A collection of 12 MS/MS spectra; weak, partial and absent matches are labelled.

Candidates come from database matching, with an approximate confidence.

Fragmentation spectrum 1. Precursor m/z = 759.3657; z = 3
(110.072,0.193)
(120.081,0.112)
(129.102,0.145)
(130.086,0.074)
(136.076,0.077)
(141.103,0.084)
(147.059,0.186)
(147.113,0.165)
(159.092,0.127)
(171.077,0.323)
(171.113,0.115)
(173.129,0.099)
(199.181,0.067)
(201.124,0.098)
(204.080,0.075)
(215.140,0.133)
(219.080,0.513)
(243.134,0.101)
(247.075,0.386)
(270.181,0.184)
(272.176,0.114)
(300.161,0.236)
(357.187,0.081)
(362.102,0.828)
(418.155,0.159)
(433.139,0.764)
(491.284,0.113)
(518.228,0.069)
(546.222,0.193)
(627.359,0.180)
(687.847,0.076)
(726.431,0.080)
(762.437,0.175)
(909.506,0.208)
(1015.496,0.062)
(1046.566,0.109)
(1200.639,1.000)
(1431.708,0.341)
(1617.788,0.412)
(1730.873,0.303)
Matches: {"DMDAIIWGC[+71.0371]PGHFGTISSGLK": "probable"}
Peaks accounted for: 1200.639 [y12], 362.102 [b3], 433.139 [b4], 219.080 [a2], 1617.788 [y15], 247.075 [b2], 1431.708 [y14], 1730.873 [y16], 909.506 [y9], 546.222 [b5], 110.072 [H immonium], 762.437 [y8], 147.113 [y1], 418.155 [int(WGC[+71.0371])], 129.102 [y1-H2O], 215.140 [int(TI)], 159.092 [W immonium], 171.113 [int(GL)], 491.284 [y5], 120.081 [F immonium], 1046.566 [y10], 173.129 [int(IS-CO)], 201.124 [int(IS)], 687.847 [y13^2+], 130.086 [y1-NH3], 518.228 [a5]

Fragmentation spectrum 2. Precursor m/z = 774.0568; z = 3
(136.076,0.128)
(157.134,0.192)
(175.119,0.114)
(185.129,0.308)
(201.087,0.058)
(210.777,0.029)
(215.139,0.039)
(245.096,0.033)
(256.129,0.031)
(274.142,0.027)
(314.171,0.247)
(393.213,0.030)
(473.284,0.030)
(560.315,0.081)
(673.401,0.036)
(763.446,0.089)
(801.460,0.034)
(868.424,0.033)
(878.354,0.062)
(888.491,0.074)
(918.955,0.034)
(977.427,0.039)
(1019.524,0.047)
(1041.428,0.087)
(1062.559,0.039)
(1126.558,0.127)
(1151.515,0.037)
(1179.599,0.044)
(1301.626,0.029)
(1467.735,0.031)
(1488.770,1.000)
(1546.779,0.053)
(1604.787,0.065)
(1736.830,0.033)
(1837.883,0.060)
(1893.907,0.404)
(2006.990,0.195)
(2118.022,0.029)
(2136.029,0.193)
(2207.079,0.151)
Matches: {"IAELGTMHRYEMSGALSGLQR": "confident"}
Molecular formula: C98H162N30O31S2
Monoisotopic mass: 2319.1464 Da
Precursor mass error: +0.9 ppm
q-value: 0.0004
Stretches of unproven order: R9-E11, G14-A15, G18-Q20
Peaks accounted for: 1893.907 [y17], 185.129 [b2], 314.171 [b3], 2006.990 [y18], 2136.029 [y19], 157.134 [a2], 2207.079 [y20], 136.076 [Y immonium], 175.119 [y1], 560.315 [y5], 888.491 [y9], 1604.787 [y14], 201.087 [int(AE)], 1019.524 [y10], 673.401 [y6], 801.460 [y8], 918.955 [y16^2+], 868.424 [y15^2+], 1467.735 [y13], 473.284 [y4], 2118.022 [y19-H2O], 1301.626 [b11]

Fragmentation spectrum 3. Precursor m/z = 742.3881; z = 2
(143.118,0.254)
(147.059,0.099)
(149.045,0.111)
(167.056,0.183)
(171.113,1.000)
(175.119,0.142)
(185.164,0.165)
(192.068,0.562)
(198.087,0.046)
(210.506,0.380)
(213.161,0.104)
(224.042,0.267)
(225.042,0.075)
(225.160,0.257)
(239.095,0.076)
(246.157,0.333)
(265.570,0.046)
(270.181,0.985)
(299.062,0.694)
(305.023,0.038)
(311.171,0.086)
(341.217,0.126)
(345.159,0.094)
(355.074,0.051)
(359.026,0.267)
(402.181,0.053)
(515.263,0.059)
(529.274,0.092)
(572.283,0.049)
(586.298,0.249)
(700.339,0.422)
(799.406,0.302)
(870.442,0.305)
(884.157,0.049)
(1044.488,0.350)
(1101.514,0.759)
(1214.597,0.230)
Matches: {"VAVLGC[+71.0371]AVNGPGEAR": "probable"}
Peaks accounted for: 171.113 [b2], 270.181 [b3], 1101.514 [y11], 700.339 [y7], 1044.488 [y10], 246.157 [y2], 870.442 [y9], 799.406 [y8], 143.118 [a2], 586.298 [y6], 1214.597 [y12], 185.164 [int(VL-CO)], 175.119 [y1], 341.217 [int(AVLG)], 213.161 [int(VL)], 345.159 [int(LGC[+71.0371])], 529.274 [y5], 402.181 [int(GC[+71.0371]AV)]

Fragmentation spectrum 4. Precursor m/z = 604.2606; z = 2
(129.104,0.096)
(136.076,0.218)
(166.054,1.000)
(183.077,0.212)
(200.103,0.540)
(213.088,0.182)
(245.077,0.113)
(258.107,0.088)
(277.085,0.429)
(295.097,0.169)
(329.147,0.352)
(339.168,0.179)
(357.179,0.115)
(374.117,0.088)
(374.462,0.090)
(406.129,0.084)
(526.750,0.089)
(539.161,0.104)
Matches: {"AQEVQIDEEM(ox)": "confident"}
Molecular formula: C48H78N12O22S
Monoisotopic mass: 1206.5074 Da
Precursor mass error: -0.7 ppm
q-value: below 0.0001
Stretches of unproven order: A1-Q2, V4-E8
Peaks accounted for: 166.054 [y1], 200.103 [b2], 277.085 [y2-H2O], 329.147 [b3], 183.077 [b2-NH3], 339.168 [int(QEV-H2O)], 295.097 [y2], 357.179 [int(QEV)], 245.077 [int(DE)], 258.107 [int(QE)], 406.129 [y3-H2O]

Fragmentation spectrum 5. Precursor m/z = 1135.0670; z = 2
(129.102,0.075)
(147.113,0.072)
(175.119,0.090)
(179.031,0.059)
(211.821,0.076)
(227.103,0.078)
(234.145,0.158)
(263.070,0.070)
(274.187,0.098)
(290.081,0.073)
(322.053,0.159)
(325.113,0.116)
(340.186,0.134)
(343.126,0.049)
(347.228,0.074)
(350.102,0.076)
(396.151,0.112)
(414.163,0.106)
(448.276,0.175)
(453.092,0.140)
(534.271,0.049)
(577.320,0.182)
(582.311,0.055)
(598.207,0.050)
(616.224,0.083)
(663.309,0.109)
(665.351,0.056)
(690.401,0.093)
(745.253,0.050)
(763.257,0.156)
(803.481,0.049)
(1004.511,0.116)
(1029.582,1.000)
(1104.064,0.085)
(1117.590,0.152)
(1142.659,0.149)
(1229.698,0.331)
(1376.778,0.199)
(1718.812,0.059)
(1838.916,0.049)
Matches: {"QSGSASDM(ox)IFSIPELIETLSK": "confident"}
Molecular formula: C98H161N23O36S
Monoisotopic mass: 2268.1195 Da
Precursor mass error: -0.0 ppm
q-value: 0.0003
Stretches of unproven order: Q1-A5, S6-I9, P13-E14
Peaks accounted for: 1029.582 [y9], 1229.698 [y11], 1376.778 [y12], 577.320 [y5], 448.276 [y4], 234.145 [y2], 763.257 [b8-NH3], 1142.659 [y10], 340.186 [int(IPE)], 414.163 [b5-NH3], 690.401 [y6], 616.224 [b7-NH3], 227.103 [int(PE)], 350.102 [int(SDM(ox))], 129.102 [y1-H2O], 347.228 [y3], 147.113 [y1], 263.070 [int(DM(ox))], 582.311 [int(PELIE)], 803.481 [y7], 1838.916 [y16], 343.126 [b4-NH3]

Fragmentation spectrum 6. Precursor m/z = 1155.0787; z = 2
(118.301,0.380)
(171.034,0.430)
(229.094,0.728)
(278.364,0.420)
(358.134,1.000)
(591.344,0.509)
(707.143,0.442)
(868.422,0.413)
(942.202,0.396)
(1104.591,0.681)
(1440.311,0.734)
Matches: {"NNEIAAAAC[+71.0371]YLPLSESPFISK": "possible"}
Peaks accounted for: 358.134 [b3], 229.094 [b2], 1104.591 [y10], 591.344 [y5]

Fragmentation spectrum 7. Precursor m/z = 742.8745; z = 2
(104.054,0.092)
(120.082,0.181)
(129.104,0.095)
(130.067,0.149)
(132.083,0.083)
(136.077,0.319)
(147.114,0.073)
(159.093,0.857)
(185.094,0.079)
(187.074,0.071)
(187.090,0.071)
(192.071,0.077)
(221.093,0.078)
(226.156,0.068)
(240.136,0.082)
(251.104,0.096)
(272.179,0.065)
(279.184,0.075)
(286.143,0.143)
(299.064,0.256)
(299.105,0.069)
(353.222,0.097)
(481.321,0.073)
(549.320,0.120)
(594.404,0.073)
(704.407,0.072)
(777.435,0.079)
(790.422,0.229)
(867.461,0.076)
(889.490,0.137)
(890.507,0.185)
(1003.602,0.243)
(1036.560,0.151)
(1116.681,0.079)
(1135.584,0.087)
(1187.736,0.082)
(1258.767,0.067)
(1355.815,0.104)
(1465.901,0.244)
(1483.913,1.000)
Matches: {"GLDYFVC[+71.0371]VEGALK": "probable"}
Peaks accounted for: 136.077 [Y immonium], 790.422 [y7], 120.082 [F immonium], 1036.560 [y9], 286.143 [b3], 889.490 [y8], 129.104 [y1-H2O], 147.114 [y1]

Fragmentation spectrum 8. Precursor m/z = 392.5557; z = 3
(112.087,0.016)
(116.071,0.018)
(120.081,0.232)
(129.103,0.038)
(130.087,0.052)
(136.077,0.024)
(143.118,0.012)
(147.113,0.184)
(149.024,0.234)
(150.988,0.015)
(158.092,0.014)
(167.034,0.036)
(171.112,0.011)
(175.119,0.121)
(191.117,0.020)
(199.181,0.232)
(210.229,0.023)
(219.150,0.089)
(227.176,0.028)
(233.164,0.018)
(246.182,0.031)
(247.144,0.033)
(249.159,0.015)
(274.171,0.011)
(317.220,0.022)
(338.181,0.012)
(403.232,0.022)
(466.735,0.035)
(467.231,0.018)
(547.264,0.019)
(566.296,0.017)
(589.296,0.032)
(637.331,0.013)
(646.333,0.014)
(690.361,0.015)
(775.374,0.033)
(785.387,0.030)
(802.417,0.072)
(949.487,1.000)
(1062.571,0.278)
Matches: {"LIFGRGEVER": "confident"}
Molecular formula: C52H86N16O15
Monoisotopic mass: 1174.6459 Da
Precursor mass error: -0.5 ppm
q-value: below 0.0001
Stretches of unproven order: G4-R5, G6-E7, V8-E9
Peaks accounted for: 949.487 [y8], 1062.571 [y9], 199.181 [a2], 120.081 [F immonium], 175.119 [y1], 802.417 [y7], 466.735 [y8-NH3^2+], 589.296 [y5], 785.387 [y7-NH3], 227.176 [b2], 403.232 [y3], 112.087 [R-NH3 immonium], 158.092 [y1-NH3]

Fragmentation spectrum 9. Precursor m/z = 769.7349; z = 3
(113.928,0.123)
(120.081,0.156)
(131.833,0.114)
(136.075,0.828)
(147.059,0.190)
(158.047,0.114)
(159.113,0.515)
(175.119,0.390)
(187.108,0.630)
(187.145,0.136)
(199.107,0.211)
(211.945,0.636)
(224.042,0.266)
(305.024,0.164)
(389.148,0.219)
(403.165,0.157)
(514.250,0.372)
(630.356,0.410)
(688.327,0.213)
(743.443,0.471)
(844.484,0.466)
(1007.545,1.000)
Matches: {"SVIC[+71.0371]DVPTLSDVYTINEVLR": "probable"}
Peaks accounted for: 1007.545 [y8], 136.075 [Y immonium], 187.108 [b2], 159.113 [a2], 743.443 [y6], 844.484 [y7], 630.356 [y5], 175.119 [y1], 514.250 [int(PTLSD)], 389.148 [int(C[+71.0371]DV)], 688.327 [b6], 199.107 [int(PT)], 403.165 [int(IC[+71.0371]D)]

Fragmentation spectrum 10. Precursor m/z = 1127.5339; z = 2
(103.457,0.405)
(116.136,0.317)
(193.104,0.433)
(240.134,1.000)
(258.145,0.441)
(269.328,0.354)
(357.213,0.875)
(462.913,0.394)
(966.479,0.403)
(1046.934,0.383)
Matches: {"GTVVIGEGEMDEAPM(ox)LYIGEK": "unlikely", "GTVVIGEGEM(ox)DEAPMLYIGEK": "unlikely"}
Too few site-determining ions to place the modification firmly.
Peaks accounted for, taking the likeliest candidate: 240.134 [b3-H2O], 357.213 [b4], 258.145 [b3], 966.479 [y8]

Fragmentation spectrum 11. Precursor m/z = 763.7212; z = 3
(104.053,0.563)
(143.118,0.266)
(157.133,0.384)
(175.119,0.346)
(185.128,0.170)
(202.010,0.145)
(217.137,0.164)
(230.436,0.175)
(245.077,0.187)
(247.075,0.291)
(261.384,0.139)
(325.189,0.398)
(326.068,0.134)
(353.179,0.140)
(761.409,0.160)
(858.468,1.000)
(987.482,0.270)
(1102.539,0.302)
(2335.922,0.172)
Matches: {"ALMTNAEVIIMDEPTAALTER": "probable"}
Molecular formula: C97H165N25O34S2
Monoisotopic mass: 2288.1392 Da
Precursor mass error: +1.1 ppm
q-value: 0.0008
Stretches of unproven order: A1-L2, M3-M11, D12-E13, T15-E20
Peaks accounted for: 858.468 [y8], 104.053 [M immonium], 157.133 [a2], 175.119 [y1], 1102.539 [y10], 247.075 [int(MD)], 245.077 [int(DE)], 185.128 [b2], 761.409 [y7]

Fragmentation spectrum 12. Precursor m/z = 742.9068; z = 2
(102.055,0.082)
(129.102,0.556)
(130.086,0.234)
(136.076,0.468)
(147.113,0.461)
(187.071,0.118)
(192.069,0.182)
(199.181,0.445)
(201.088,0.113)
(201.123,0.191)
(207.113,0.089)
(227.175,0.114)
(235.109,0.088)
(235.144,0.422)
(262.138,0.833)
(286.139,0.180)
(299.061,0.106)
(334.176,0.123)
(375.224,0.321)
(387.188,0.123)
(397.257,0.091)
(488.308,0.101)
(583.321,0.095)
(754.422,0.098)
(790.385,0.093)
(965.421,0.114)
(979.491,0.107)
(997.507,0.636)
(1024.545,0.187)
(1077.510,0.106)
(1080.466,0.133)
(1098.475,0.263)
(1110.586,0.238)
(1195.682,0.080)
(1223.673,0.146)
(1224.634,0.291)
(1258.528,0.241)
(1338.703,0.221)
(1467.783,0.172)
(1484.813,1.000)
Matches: {"QIRNEINEILDK": "probable"}
Molecular formula: C63H109N19O22
Monoisotopic mass: 1483.7995 Da
Precursor mass error: -0.3 ppm
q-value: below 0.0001
Stretches of unproven order: Q1-I6, N7-E8
Peaks accounted for: 1484.813 [precursor], 262.138 [y2], 997.507 [b8], 129.102 [y1-H2O], 147.113 [y1], 375.224 [y3], 1110.586 [b9], 130.086 [y1-NH3], 1338.703 [b11], 1223.673 [b10], 979.491 [b8-H2O], 488.308 [y4], 754.422 [b6], 102.055 [E immonium], 1195.682 [a10]

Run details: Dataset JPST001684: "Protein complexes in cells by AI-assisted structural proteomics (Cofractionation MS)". Sample species: Bacillus subtilis subsp. subtilis str. 168. The protein sample was treated with trypsin for digestion. Tandem mass spectra were obtained on Q Exactive.